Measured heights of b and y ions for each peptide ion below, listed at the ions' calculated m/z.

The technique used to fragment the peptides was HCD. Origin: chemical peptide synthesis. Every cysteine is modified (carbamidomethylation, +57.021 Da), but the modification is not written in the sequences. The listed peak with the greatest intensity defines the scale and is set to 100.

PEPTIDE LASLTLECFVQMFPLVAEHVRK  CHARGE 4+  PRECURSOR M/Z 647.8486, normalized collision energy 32
147.113 (6.4) y1
185.128 (20.1) b2
272.160 (10.5) b3
350.214 (5.8) y9+++
385.245 (5.7) b4
419.748 (8.4) y7++
476.290 (8.4) y8++
486.292 (8.3) b5
524.817 (100.0) y9++
539.341 (12.2) y4
598.351 (48.6) y10++
663.871 (44.2) y11++
668.384 (15.0) y5
727.900 (58.0) y12++
728.419 (52.7) b7
739.421 (26.4) y6
777.435 (33.6) y13++
838.489 (22.3) y7
850.969 (13.7) y14++
888.450 (9.5) b8
930.984 (15.6) y15++
995.505 (13.5) y16++
1035.518 (11.5) b9
1048.626 (60.6) y9
1052.047 (7.6) y17++
1195.695 (14.4) y10
1326.735 (10.4) y11

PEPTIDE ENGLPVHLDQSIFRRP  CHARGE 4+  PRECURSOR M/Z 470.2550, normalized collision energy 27
116.071 (0.5) y1
244.093 (1.0) b2
301.114 (0.6) b3
414.198 (0.8) b4
423.567 (27.5) y10+++
452.262 (5.7) y7++
456.590 (6.8) y11+++
488.941 (100.0) y12+++
509.775 (4.2) y8++
526.635 (2.0) y13+++
545.642 (7.9) y14+++
566.317 (13.8) y9++
583.657 (1.3) y15+++
634.847 (27.7) y10++
684.381 (6.5) y11++
732.907 (15.0) y12++
903.516 (0.6) y7

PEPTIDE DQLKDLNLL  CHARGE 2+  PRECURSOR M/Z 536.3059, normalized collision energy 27
132.102 (38.0) y1
244.093 (45.5) b2
245.186 (27.3) y2
357.177 (7.5) b3
359.229 (2.1) y3
414.217 (23.1) b7++
470.759 (11.2) b8++
485.272 (1.7) b4
600.299 (4.3) b5
713.383 (15.7) b6
715.435 (12.7) y6
827.426 (100.0) b7
828.519 (9.4) y7
940.510 (24.8) b8

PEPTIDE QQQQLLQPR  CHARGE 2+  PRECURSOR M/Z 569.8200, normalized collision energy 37
175.119 (25.3) y1
257.124 (34.3) b2
272.172 (100.0) y2
385.183 (15.7) b3
400.230 (53.9) y3
513.314 (83.5) y4
626.398 (75.0) y5
754.457 (73.8) y6
882.516 (99.7) y7
1010.574 (5.1) y8

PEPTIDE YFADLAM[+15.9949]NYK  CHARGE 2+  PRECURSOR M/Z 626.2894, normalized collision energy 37
147.113 (19.7) y1
310.176 (42.1) y2
311.139 (100.0) b2
382.176 (7.2) b3
424.219 (80.6) y3
497.203 (8.4) b4
571.254 (49.2) y4
642.292 (62.0) y5
755.376 (40.9) y6
870.403 (36.2) y7
941.440 (71.7) y8
1088.508 (12.7) y9

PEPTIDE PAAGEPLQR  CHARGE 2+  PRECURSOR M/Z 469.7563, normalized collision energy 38
169.097 (100.0) b2
175.119 (90.7) y1
240.134 (33.3) b3
297.156 (18.2) b4
303.178 (18.3) y2
513.314 (77.4) y4
699.378 (55.8) y6
770.416 (96.8) y7
841.453 (70.5) y8

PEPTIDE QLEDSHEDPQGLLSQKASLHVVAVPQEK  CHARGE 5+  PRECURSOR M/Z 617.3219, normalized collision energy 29
147.113 (10.9) y1
242.150 (7.8) b2
276.155 (9.0) y2
404.214 (3.0) y3
435.258 (2.4) y8++
486.219 (3.6) b4
501.267 (100.0) y4
503.788 (9.3) y9++
526.220 (3.9) b9++
540.974 (9.9) y15+++
578.668 (12.9) y16+++
600.335 (18.3) y5
603.846 (2.5) y11++
616.363 (9.8) y17+++
618.760 (5.3) b11++
635.370 (49.0) y18+++
639.364 (12.4) y12++
671.372 (61.6) y6
675.302 (2.6) b12++
678.057 (7.5) y19+++
703.412 (14.1) y13++
710.407 (46.2) y20+++
748.750 (9.5) y21+++
770.441 (80.9) y7
791.764 (5.7) y22+++
810.957 (29.9) y15++
828.422 (5.3) b23+++
867.499 (14.6) y16++
869.509 (21.9) y8
952.552 (8.3) y18++
1006.568 (3.4) y9

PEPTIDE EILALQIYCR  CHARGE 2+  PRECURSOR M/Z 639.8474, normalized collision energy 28
175.119 (7.5) y1
243.134 (47.6) b2
335.150 (14.1) y2
356.218 (26.4) b3
370.181 (3.3) y5++
426.723 (10.6) y6++
427.255 (30.2) b4
462.242 (1.9) y7++
498.213 (47.3) y3
518.784 (15.6) y8++
540.339 (7.5) b5
611.297 (54.5) y4
668.398 (5.2) b6
739.356 (100.0) y5
781.482 (3.8) b7
852.440 (88.2) y6
923.477 (86.3) y7
1036.561 (64.6) y8